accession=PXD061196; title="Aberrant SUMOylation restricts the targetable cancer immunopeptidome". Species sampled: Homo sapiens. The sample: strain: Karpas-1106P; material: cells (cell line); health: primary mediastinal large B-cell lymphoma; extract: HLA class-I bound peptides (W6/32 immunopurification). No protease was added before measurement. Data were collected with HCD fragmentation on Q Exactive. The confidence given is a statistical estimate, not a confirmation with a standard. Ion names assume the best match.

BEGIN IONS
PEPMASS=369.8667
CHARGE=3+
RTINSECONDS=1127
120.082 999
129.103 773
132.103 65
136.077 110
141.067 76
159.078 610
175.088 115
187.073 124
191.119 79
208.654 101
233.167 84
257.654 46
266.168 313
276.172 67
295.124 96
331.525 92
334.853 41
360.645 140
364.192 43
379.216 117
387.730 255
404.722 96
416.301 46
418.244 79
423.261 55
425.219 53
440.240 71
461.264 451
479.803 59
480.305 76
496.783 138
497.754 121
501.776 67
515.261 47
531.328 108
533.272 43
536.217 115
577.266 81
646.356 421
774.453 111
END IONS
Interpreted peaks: immonium F 120.082 | a2 159.078 | y7²⁺ 461.264 | y5 646.356 | y4²⁺ 266.168 | y6²⁺ 387.730 | y8²⁺ 496.783 | b2 187.073 | y6-NH3²⁺ 379.216 | y6 774.453 | y4 531.328 | y3²⁺ 208.654 | y8³⁺ 331.525 | b5 577.266 | FK internal 276.172 | y1 132.103 | KDDR internal 515.261 | y3 416.301 | y4-NH3²⁺ 257.654 | precursor-NH3³⁺ 364.192
Proposed peptide: DAFKDDRKI
Confidence in the match: 99%
PTMs: none
Monoisotopic mass: 1106.5720 Da
Precursor mass error: +5.6 ppm
Matched intensity: 64%
Bonds covered: 7 of 8
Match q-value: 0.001
Source protein: Protein disulfide-isomerase A5 (PDIA5, Q14554)
Position in protein: 441-449
Protein's organism: Homo sapiens
Neutral mass: 1106.578 Da
Residues whose order the peaks leave open: R7-K8